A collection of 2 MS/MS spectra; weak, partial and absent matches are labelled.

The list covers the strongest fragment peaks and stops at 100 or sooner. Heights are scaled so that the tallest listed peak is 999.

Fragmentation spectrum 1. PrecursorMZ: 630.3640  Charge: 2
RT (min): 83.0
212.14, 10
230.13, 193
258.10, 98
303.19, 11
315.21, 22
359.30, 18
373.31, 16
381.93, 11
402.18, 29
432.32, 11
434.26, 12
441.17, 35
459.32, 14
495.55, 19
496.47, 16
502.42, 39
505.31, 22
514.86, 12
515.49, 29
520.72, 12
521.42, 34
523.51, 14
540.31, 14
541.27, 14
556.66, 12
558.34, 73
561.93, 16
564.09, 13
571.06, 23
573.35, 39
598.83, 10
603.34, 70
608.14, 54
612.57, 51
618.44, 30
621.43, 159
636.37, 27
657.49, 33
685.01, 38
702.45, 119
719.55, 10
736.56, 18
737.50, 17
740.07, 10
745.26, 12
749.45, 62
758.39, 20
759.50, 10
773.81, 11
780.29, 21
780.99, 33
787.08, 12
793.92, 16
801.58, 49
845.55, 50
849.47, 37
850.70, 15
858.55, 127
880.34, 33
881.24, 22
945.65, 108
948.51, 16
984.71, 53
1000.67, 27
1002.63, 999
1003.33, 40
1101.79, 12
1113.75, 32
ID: (cam)-TVGSGVVTEIIK
Confidence: likely
What each peak is: 230.13 (a2); 258.10 (b2); 315.21 (b3); 402.18 (b4); 441.17 (b5-H2O); 502.42 (y4); 558.34 (b6); 603.34 (y5); 621.43 (p-H2O++); 657.49 (b7); 702.45 (y6); 801.58 (y7); 858.55 (y8); 945.65 (y9); 984.71 (y10-H2O); 1000.67 (b10); 1002.63 (y10); 1113.75 (b11)

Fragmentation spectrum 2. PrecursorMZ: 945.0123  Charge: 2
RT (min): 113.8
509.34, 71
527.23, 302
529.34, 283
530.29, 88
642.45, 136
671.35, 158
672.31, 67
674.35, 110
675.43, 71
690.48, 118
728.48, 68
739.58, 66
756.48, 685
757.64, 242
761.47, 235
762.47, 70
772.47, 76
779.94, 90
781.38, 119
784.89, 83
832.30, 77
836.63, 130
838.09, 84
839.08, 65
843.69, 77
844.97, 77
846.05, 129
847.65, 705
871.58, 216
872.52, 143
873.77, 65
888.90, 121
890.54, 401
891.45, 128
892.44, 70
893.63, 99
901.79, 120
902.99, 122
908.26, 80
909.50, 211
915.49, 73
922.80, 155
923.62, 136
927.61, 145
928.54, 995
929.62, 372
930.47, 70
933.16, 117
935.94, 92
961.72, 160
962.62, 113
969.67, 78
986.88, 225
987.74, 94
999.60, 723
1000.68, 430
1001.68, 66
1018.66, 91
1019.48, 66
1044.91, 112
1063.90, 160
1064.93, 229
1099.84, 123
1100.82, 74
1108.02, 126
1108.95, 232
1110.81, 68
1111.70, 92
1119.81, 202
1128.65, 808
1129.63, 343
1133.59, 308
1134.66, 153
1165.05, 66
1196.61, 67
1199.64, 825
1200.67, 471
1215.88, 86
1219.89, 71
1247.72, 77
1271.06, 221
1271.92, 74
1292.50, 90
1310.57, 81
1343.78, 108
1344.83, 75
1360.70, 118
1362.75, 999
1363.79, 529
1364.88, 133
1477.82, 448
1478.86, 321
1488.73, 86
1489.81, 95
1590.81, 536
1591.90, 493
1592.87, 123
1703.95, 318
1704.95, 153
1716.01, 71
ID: (cam)-KLLDYAEAGDNIGALLR
Confidence: toss-up
Runners-up: K(cam)LLDYAEAGDNIGALLR (toss-up)
The doubt is over which residue is modified.
What each peak is (first sequence): 509.34 (b4-H2O); 527.23 (b4); 529.34 (y5); 530.29 (y5 isotope); 642.45 (y6); 690.48 (b5); 756.48 (y7); 757.64 (y7 isotope); 761.47 (b6); 762.47 (b6 isotope); 843.69 (y16-H2O++); 871.58 (y8); 890.54 (b7); 891.45 (b7 isotope); 928.54 (y9); 929.62 (y9 isotope); 935.94 (p-H2O++); 999.60 (y10); 1000.68 (y10 isotope); 1018.66 (b9); 1019.48 (b9 isotope); 1128.65 (y11); 1129.63 (y11 isotope); 1133.59 (b10); 1134.66 (b10 isotope); 1199.64 (y12); 1200.67 (y12 isotope); 1247.72 (b11); 1343.78 (b12-NH3); 1360.70 (b12); 1362.75 (y13); 1363.79 (y13 isotope); 1477.82 (y14); 1478.86 (y14 isotope); 1488.73 (b14); 1489.81 (b14 isotope); 1590.81 (y15); 1591.90 (y15 isotope); 1703.95 (y16); 1704.95 (y16 isotope)

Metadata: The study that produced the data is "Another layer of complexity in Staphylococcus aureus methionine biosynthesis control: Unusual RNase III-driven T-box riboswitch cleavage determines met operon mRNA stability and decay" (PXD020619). Sample species: Staphylococcus aureus subsp. aureus str. Newman. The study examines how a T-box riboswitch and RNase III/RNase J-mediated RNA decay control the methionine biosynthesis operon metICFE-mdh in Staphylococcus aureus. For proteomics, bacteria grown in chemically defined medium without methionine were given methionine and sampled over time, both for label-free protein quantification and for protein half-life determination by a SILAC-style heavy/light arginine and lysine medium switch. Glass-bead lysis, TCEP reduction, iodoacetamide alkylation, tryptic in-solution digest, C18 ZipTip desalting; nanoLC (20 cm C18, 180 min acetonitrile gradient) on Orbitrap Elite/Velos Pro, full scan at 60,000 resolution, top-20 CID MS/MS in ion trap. Recorded for this sample: strain: Newman; material: cells; medium: chemically defined medium without methionine; treatment: methionine addition after methionine deprivation; dose: 10 mM methionine; time: 240 min after methionine addition; method: Orbitrap Elite, label-free. Protease used: trypsin. MS/MS fragmentation: CID. Fragments were measured at unit resolution, so match them within 0.5 m/z.